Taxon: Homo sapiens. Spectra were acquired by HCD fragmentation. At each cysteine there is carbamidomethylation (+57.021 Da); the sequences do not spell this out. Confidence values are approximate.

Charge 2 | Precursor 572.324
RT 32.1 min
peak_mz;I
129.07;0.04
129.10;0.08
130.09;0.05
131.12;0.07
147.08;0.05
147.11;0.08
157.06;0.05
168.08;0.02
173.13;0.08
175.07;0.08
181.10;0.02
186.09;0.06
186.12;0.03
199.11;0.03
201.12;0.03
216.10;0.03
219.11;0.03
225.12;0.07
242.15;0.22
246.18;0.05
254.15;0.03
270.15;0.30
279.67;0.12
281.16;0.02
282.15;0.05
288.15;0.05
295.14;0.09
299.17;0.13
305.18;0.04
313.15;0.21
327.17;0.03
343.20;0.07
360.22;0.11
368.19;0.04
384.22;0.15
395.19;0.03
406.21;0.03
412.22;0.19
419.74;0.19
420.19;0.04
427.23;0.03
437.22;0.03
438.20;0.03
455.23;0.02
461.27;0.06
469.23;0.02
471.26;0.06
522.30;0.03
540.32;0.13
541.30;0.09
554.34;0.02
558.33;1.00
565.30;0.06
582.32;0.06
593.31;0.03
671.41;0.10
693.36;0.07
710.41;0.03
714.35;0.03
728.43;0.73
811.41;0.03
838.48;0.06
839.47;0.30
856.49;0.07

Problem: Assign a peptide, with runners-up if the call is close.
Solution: SSIQGLPTNVK 0.99

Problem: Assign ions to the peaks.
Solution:
147.11 → y1
246.18 → y2
360.22 → y3
461.27 → y4
558.33 → y5
279.67 → y5^2
671.41 → y6
728.43 → y7
856.49 → y8
175.07 → b2
288.15 → b3
129.10 → y1-H2O
130.09 → y1-NH3
343.20 → y3-NH3
540.32 → y5-H2O
541.30 → y5-NH3
838.48 → y8-H2O
839.47 → y8-NH3
419.74 → y8-H2O^2
157.06 → b2-H2O
270.15 → b3-H2O
455.23 → b5-H2O
147.08 → a2
173.13 → internal SI-CO
181.10 → internal PT-H2O
186.09 → internal QG
199.11 → internal PT
201.12 → internal SI
216.10 → internal TN
242.15 → internal IQ
295.14 → internal PTN-H2O
299.17 → internal IQG
313.15 → internal PTN
412.22 → internal PTNV

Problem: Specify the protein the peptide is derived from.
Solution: Perilipin-3 (PLIN3, O60664), residues 346 to 356.

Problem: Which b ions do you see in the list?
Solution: b2 and b3.

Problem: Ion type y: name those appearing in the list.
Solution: y1, y2, y3, y4, y5, y6, y7 and y8.

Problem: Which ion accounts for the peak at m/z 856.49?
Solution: The ion y8 accounts for m/z 856.49: the last 8 residues (QGLPTNVK), charge 1+.